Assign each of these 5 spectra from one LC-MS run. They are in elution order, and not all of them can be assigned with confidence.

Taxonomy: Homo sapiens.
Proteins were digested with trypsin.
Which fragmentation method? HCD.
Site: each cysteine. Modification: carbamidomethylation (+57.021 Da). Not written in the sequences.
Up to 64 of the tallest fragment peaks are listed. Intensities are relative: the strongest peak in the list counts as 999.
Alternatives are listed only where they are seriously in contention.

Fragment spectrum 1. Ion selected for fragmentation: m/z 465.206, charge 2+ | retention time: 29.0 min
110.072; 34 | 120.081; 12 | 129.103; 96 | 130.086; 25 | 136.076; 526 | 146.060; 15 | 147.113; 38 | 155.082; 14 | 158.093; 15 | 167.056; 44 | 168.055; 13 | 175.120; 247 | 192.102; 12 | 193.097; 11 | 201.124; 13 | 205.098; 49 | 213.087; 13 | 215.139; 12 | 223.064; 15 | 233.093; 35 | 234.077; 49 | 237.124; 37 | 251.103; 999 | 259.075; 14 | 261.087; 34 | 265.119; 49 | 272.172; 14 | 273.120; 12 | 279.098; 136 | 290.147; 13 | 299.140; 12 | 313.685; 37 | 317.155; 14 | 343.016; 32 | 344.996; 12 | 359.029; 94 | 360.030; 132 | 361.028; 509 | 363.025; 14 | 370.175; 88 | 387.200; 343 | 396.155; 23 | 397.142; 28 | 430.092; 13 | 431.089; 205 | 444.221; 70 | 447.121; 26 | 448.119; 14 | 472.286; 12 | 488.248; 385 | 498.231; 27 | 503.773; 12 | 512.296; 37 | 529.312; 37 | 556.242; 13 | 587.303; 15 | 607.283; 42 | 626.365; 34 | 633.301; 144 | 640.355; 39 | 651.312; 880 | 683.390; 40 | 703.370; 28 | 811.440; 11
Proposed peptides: {"N(deam)YYTPDR": "99%"}
Fragment assignments: 136.08 -> immonium Y; 158.09 -> y1-17; 175.12 -> y1; 213.09 -> PD internal; 237.12 -> YT-28 internal; 251.10 -> a2; 261.09 -> b2-18; 265.12 -> YT internal; 273.12 -> y2-17; 279.10 -> b2; 290.15 -> y2; 317.16 -> y5-18^2; 370.18 -> y3-17; 387.20 -> y3; 488.25 -> y4; 633.30 -> y5-18; 651.31 -> y5

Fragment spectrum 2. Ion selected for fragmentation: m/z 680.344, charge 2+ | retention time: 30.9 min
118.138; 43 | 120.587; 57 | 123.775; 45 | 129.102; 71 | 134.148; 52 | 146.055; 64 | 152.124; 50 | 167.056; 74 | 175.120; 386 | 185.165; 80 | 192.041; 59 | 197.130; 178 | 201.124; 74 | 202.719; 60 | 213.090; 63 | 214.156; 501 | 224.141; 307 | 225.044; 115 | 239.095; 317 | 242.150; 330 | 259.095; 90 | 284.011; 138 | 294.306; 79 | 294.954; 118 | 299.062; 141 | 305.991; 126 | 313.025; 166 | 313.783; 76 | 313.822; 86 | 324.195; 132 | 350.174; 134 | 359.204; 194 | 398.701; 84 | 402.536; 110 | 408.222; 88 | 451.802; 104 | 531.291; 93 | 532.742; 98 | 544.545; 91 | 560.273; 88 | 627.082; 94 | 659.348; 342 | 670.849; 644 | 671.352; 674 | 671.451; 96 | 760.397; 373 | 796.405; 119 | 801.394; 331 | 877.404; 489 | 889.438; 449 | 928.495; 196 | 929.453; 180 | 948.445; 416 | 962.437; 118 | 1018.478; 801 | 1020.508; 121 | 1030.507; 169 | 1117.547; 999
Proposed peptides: {"QLVEETQEQVR at M+1": "75%", "Q(deam)LVEETQEQVR": "15%"}
The extra dalton could be deamidation or an isotope peak.
Fragment assignments under the best match: 175.12 -> y1; 214.16 -> a2; 224.14 -> b2-18; 242.15 -> b2; 259.10 -> EE internal; 324.20 -> b3-17; 531.29 -> y4; 659.35 -> y5; 670.85 -> prec-18^2; 671.35 -> prec-18^2+i; 760.40 -> y6; 889.44 -> y7; 1018.48 -> y8; 1117.55 -> y9

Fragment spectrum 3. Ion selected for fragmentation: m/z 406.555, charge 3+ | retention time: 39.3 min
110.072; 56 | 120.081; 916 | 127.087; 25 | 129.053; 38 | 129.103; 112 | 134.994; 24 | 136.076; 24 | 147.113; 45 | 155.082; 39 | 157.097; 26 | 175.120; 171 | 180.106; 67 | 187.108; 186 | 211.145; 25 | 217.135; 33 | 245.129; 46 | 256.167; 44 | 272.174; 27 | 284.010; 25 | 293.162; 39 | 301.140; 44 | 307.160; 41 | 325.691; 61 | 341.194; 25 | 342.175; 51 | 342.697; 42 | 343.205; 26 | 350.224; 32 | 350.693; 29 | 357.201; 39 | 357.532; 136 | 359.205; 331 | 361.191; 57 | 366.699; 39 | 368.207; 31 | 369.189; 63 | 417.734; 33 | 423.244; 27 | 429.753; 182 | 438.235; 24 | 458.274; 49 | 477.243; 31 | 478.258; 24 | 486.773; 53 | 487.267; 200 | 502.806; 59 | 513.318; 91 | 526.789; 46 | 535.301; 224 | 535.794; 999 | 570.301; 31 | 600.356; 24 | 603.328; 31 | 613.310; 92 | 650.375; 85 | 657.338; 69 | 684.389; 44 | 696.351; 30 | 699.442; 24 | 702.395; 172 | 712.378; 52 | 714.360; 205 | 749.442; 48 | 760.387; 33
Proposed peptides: {"FPN(deam)RPFVPSR": "99%"}
Fragment assignments: 120.08 -> immonium F; 175.12 -> y1; 180.11 -> y3^2; 217.14 -> a2; 245.13 -> b2; 307.16 -> b5^2; 341.19 -> y3-18; 342.18 -> y3-17; 342.70 -> y6-18^2; 357.53 -> y9^3; 359.21 -> y3; 369.19 -> PN(deam)R internal; 429.75 -> y7^2; 458.27 -> y4; 478.26 -> y8-18^2; 487.27 -> y8^2; 526.79 -> y9-18^2; 535.79 -> y9^2; 613.31 -> b5; 684.39 -> y6-18; 702.40 -> y6; 712.38 -> PN(deam)RPFV internal; 760.39 -> b6

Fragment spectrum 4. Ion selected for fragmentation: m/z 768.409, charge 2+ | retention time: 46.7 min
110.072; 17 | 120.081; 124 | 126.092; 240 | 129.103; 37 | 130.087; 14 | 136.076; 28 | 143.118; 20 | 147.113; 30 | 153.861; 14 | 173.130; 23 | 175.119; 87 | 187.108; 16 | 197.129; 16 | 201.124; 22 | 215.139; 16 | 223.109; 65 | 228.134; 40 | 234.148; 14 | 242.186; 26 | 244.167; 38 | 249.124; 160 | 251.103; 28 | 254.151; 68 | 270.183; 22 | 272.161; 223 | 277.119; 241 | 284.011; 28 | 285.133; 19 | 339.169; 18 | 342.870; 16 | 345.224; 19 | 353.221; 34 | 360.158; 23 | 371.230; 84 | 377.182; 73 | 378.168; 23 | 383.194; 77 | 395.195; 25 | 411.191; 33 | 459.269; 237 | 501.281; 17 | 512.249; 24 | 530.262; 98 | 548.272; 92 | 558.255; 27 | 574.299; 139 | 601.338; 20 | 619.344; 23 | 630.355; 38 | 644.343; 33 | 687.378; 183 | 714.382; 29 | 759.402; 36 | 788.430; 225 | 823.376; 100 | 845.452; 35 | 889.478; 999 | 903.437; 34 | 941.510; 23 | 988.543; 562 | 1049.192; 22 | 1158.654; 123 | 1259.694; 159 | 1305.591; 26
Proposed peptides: {"FETK(ac)VTTLDNGLR": "99%"}
Fragment assignments: 120.08 -> immonium F; 126.09 -> immonium K(ac)-17; 143.12 -> immonium K(ac); 173.13 -> VT-28 internal; 175.12 -> y1; 197.13 -> TL-18 internal; 201.12 -> VT internal; 215.14 -> TL internal; 242.19 -> K(ac)V-28 internal; 244.17 -> TK(ac)-28 internal; 249.12 -> a2; 254.15 -> TK(ac)-18 internal; 270.18 -> K(ac)V internal; 272.16 -> TK(ac) internal; 277.12 -> b2; 345.22 -> y3; 353.22 -> TK(ac)V-18 internal; 360.16 -> b3-18; 371.23 -> TK(ac)V internal; 378.17 -> b3; 459.27 -> y4; 530.26 -> b4-18; 548.27 -> b4; 574.30 -> y5; 630.36 -> y11^2; 687.38 -> y6; 759.40 -> prec-18^2; 788.43 -> y7; 889.48 -> y8; 988.54 -> y9; 1158.65 -> y10; 1259.69 -> y11

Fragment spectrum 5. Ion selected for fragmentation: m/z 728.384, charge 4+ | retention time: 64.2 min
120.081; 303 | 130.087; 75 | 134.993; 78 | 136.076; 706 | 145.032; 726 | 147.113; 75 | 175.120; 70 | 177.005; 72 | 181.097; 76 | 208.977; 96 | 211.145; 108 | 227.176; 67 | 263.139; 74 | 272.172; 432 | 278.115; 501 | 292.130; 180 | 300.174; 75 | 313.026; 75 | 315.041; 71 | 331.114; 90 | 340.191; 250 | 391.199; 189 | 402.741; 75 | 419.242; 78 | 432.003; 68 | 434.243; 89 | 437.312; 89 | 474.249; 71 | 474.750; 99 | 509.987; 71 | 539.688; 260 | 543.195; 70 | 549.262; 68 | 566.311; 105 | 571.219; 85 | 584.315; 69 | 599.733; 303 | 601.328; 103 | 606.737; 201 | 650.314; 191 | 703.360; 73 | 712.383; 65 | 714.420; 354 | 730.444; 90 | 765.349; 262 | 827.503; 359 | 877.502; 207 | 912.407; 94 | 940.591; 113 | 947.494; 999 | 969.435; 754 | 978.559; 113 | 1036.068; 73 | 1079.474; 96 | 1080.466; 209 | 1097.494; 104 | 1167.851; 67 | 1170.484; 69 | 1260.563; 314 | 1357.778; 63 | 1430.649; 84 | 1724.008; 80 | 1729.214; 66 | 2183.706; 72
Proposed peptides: {"YNLPIILLVVNNNGIYQGFDTDTWK": "99%"}
Fragment assignments: 120.08 -> immonium F; 130.09 -> y1-17; 136.08 -> immonium Y; 147.11 -> y1; 211.15 -> LP internal; 227.18 -> II internal; 278.12 -> b2; 292.13 -> YQ internal; 391.20 -> b3; 434.24 -> y3; 437.31 -> LPII internal; 549.26 -> y4; 584.32 -> b5-17; 601.33 -> b5; 650.31 -> y5; 714.42 -> b6; 765.35 -> y6; 827.50 -> b7; 912.41 -> y7; 940.59 -> b8; 969.44 -> y8; 1079.47 -> y9-18; 1080.47 -> y9-17; 1097.49 -> y9; 1260.56 -> y10; 1430.65 -> y12